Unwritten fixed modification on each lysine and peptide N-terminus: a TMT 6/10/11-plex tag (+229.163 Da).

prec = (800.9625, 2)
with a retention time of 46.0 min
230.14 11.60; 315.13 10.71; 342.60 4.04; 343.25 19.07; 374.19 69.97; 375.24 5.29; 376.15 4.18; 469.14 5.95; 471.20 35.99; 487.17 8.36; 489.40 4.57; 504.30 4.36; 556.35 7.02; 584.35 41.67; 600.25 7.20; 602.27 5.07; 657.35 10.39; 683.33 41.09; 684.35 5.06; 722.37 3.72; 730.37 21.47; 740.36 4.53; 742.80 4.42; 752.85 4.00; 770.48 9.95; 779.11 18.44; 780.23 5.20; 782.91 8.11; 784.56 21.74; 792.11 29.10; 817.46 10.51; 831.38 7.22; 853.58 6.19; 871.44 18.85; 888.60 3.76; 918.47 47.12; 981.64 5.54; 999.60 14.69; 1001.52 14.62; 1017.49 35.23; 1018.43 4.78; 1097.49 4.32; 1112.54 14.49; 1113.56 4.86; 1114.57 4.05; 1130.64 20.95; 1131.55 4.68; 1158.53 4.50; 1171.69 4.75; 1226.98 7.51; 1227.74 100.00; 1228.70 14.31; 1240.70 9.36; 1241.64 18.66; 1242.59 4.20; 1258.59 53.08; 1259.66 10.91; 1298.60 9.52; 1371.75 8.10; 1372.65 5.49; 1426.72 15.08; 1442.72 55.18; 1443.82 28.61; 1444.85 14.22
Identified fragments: 1227.74 b9, 374.19 y3, 1258.59 y11, 918.47 y8, 584.35 b3, 683.33 b4, 471.20 b2, 1017.49 y9, 792.11 precursor-H2O 2+, 784.56 b5, 730.37 y6, 1130.64 y10, 343.25 b1, 871.44 b6, 1241.64 y11-NH3, 1426.72 b11, 999.60 b7, 1112.54 b8 or y10-H2O, 1228.70 b9 13C, 1259.66 y11 13C, 315.13 a1, 817.46 y7, 1298.60 b10, 1240.70 y11-H2O, 556.35 a3, 853.58 b6-H2O, 981.64 b7-H2O, 375.24 y3 13C, 602.27 y5, 684.35 b4 13C, 1018.43 y9 13C, 1131.55 y10 13C, 489.40 y4, 1242.59 y11-NH3 13C
Call: IQLVTSQIDAQR
Confidence: secure, 99%
Precursor mass error: -2.7 ppm
Matched intensity: 72%
Bond coverage: 11 of 11
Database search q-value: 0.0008
Species: Homo sapiens
Observed mass: 1599.910 Da

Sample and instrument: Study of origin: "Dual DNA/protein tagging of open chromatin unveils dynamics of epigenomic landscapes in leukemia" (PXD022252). Sample source (organism): Homo sapiens. Sample details: material: nuclear lysate; extract: streptavidin enrichment of biotin-tagged chromatin proteins. Digestion of the proteins employed trypsin. Fragment spectra were generated by CID and measured on LTQ Orbitrap. Fragments were measured at unit resolution, so match them within 0.5 m/z.